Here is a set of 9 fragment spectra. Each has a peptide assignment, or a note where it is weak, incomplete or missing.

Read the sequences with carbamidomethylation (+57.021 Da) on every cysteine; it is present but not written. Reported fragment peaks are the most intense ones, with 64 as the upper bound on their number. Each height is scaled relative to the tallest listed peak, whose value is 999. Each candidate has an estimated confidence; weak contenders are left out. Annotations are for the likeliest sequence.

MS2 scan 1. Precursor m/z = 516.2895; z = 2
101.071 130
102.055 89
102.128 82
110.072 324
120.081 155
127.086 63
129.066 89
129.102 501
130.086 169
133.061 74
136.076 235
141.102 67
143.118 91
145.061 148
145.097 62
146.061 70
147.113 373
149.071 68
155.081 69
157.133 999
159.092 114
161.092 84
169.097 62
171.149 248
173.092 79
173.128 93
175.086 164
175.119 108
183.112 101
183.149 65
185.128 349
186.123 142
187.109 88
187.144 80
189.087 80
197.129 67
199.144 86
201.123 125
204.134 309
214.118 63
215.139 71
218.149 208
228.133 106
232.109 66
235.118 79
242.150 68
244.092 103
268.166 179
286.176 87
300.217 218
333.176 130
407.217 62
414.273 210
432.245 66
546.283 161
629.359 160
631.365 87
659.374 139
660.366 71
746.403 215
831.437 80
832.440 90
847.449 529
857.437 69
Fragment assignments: nothing assigned
Best match: unassigned

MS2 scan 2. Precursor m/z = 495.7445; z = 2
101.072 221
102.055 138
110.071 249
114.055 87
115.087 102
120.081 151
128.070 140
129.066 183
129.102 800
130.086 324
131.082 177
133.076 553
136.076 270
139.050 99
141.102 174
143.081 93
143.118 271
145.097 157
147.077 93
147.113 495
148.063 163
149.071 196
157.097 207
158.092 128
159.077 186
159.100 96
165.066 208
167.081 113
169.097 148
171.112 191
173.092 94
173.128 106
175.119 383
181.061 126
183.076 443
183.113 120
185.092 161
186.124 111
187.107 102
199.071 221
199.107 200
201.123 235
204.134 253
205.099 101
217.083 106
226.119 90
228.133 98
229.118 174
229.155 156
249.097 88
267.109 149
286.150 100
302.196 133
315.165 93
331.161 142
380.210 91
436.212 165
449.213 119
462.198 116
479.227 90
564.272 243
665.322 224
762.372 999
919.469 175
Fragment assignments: [(762.372, "y7"), (175.119, "y1"), (564.272, "y5"), (201.123, "a2"), (665.322, "y6"), (101.072, "immonium Q"), (229.118, "b2"), (436.212, "y4"), (158.092, "y1-NH3")]
Best match: LDPTQSSSR
Conf.: 80%

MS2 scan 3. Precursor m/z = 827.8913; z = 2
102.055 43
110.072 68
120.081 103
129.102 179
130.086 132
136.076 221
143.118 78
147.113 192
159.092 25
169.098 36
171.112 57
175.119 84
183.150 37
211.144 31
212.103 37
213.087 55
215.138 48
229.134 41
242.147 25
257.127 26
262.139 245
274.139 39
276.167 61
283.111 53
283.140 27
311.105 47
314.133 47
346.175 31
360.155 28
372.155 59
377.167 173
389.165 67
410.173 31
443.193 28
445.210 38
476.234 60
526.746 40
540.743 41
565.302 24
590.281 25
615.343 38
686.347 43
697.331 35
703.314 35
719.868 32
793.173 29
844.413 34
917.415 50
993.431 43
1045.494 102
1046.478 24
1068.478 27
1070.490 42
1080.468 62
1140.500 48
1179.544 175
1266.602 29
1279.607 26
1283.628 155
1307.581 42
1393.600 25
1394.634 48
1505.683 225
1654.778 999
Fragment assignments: nothing assigned
Best match: unidentified

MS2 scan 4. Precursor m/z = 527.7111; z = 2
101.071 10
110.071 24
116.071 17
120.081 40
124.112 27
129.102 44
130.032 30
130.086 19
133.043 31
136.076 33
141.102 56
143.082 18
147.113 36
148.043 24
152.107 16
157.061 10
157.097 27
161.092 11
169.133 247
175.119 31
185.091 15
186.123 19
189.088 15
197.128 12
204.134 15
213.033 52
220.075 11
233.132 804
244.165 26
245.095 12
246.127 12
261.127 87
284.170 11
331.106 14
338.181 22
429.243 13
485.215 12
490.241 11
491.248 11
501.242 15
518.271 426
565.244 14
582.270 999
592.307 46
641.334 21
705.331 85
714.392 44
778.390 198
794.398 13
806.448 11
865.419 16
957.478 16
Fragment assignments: nothing assigned
Best match: unassigned

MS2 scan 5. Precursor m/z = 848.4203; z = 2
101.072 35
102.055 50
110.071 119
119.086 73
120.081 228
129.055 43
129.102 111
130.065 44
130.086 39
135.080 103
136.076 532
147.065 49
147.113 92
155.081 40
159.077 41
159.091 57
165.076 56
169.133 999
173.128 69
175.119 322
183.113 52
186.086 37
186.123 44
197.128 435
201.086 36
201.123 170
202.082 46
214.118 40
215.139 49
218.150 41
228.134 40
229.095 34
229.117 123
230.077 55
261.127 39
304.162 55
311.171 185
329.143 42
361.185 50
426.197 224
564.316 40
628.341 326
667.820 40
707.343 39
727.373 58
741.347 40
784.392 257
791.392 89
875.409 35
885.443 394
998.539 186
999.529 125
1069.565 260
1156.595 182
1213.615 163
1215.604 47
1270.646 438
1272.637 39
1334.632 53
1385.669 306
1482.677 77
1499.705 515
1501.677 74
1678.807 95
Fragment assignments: nothing assigned
Best match: unassigned

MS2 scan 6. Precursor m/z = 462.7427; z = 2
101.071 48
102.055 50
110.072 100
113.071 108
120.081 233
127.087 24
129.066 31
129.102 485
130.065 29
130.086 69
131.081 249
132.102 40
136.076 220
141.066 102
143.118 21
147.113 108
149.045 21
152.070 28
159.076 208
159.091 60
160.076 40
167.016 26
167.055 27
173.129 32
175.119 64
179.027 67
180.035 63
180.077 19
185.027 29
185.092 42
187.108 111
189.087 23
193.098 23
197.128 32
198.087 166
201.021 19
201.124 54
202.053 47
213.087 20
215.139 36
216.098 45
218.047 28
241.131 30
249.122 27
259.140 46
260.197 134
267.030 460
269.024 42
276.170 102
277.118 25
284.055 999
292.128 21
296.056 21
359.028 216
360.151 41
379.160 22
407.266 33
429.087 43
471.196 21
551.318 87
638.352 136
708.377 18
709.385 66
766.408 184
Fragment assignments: nothing assigned
Best match: unidentified

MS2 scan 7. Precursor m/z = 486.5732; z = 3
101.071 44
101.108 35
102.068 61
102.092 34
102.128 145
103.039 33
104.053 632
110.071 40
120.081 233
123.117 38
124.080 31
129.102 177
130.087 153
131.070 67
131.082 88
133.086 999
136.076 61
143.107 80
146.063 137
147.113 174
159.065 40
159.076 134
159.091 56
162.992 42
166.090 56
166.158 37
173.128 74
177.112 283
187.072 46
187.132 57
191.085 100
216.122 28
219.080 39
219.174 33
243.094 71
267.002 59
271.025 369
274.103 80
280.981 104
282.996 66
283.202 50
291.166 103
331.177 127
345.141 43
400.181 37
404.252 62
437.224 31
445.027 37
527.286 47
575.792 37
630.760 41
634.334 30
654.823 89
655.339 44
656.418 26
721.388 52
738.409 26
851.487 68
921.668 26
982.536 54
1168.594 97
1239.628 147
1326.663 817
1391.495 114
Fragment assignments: nothing assigned
Best match: not identified

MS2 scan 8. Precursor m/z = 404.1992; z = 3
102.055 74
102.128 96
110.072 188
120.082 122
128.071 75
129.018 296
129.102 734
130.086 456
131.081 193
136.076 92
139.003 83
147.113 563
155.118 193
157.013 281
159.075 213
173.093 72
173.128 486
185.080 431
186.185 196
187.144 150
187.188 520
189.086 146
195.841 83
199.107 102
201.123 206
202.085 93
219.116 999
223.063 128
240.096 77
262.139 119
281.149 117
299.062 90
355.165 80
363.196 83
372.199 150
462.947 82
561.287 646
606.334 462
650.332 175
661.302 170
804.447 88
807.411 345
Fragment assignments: nothing assigned
Best match: no reliable match

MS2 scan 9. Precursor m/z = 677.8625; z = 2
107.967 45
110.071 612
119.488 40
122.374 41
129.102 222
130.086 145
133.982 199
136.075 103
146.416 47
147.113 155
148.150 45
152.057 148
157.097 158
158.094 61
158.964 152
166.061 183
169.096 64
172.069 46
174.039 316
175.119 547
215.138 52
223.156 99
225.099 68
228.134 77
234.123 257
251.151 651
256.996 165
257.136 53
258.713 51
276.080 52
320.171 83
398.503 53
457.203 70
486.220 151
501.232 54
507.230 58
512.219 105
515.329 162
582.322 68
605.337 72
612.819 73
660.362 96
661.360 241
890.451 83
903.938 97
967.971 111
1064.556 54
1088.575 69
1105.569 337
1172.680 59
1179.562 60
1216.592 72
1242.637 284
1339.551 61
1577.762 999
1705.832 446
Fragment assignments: nothing assigned
Best match: unassigned

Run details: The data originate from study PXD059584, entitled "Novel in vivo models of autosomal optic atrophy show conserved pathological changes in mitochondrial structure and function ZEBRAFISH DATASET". Sampled organism(s): Danio rerio. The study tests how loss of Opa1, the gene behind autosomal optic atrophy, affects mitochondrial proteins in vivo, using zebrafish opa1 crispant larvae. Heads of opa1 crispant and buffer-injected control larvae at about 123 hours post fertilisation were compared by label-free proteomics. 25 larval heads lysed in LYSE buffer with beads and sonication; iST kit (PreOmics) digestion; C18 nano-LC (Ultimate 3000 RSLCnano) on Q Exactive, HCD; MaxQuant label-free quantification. Proteolysis was carried out with trypsin. Spectra from Q Exactive. Peaks come from MaxQuant's processed lists, in which most multiply charged fragments are given as 1+.